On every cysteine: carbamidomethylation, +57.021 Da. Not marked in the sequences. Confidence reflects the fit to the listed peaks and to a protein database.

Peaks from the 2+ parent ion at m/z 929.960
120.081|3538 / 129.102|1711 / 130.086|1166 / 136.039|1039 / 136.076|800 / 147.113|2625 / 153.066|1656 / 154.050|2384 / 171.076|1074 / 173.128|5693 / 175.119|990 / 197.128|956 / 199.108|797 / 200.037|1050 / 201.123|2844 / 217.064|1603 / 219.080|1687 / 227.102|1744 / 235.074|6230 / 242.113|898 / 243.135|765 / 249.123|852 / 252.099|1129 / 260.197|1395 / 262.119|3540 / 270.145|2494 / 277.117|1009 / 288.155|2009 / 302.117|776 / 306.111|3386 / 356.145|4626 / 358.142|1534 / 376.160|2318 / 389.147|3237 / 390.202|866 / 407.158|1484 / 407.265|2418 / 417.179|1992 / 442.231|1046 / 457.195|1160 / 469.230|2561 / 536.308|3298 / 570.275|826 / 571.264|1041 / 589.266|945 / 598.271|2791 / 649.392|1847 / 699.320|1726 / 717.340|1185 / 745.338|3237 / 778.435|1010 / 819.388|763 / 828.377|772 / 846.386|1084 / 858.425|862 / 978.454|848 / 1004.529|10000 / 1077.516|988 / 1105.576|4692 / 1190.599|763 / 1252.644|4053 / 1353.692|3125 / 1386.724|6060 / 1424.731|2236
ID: SISM[+15.9949]ATFTPEEIEFIK - 99%
Modified residues: oxidation on M4 | Calculated monoisotopic mass: 1857.9070 Da | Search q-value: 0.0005 | Order not fixed by the main ion series: S1-I2, P9-E10
Annotation:
120.081|3538 imm F / 129.102|1711 y1-H2O / 130.086|1166 y1-NH3 / 136.039|1039 n/a / 136.076|800 n/a / 147.113|2625 y1 / 153.066|1656 n/a / 154.050|2384 n/a / 171.076|1074 n/a / 173.128|5693 a2 / 175.119|990 n/a / 197.128|956 n/a / 199.108|797 int. TP / 200.037|1050 n/a / 201.123|2844 b2 / 217.064|1603 int. SM[+15.9949]-H2O / 219.080|1687 int. M[+15.9949]A / 227.102|1744 int. PE / 235.074|6230 int. SM[+15.9949] / 242.113|898 n/a / 243.135|765 int. EI / 249.123|852 int. TF / 252.099|1129 n/a / 260.197|1395 y2 / 262.119|3540 n/a / 270.145|2494 b3-H2O / 277.117|1009 int. EF / 288.155|2009 b3 / 302.117|776 n/a / 306.111|3386 int. SM[+15.9949]A / 356.145|4626 int. PEE / 358.142|1534 n/a / 376.160|2318 n/a / 389.147|3237 n/a / 390.202|866 int. IEF / 407.158|1484 int. SM[+15.9949]AT / 407.265|2418 y3 / 417.179|1992 b4-H2O / 442.231|1046 b5-CH4SO / 457.195|1160 int. TPEE / 469.230|2561 int. PEEI / 536.308|3298 y4 / 570.275|826 n/a / 571.264|1041 n/a / 589.266|945 b6-H2O / 598.271|2791 int. PEEIE / 649.392|1847 y5 / 699.320|1726 n/a / 717.340|1185 n/a / 745.338|3237 int. PEEIEF / 778.435|1010 y6 / 819.388|763 n/a / 828.377|772 n/a / 846.386|1084 n/a / 858.425|862 n/a / 978.454|848 n/a / 1004.529|10000 y8 / 1077.516|988 n/a / 1105.576|4692 y9 / 1190.599|763 n/a / 1252.644|4053 y10 / 1353.692|3125 y11 / 1386.724|6060 n/a / 1424.731|2236 y12

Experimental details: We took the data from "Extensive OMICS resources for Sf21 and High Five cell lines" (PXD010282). Organisms in this study: Spodoptera frugiperda and Trichoplusia ni. Sample details: strain: Sf21; material: cells; extract: tryptic peptides, high pH reversed-phase prefractionated; method: MaxQuant Andromeda peak list, HCD FTMS. Protein digestion was performed with trypsin. Fragment m/z values are singly charged equivalents where a charge could be assigned, and as recorded otherwise.